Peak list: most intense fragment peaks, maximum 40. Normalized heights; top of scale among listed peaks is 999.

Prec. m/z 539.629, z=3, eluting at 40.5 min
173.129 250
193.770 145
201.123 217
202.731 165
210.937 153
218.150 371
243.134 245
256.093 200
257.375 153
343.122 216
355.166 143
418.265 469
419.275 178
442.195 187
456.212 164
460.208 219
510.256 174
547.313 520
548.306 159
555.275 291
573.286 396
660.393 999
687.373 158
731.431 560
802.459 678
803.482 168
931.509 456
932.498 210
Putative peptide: LSDASVLEAALESLAK (confidence 0.99)
Modified residues: none | Monoisotopic mass: 1615.8669 Da | Share of listed intensity explained: 68% | Precursor neutral mass: 1615.865 Da
Fragment annotation:
- y6, 660.39
- y8, 802.46
- y7, 731.43
- y5, 547.31
- y4, 418.27
- y9, 931.51
- b6, 573.29
- y2, 218.15
- b6-H2O, 555.28
- a2, 173.13
- internal LE, 243.13
- b2, 201.12
- b5-H2O, 456.21

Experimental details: The enzyme used for digestion was trypsin. Precursors were fragmented using HCD; instrument: Orbitrap Exploris 240.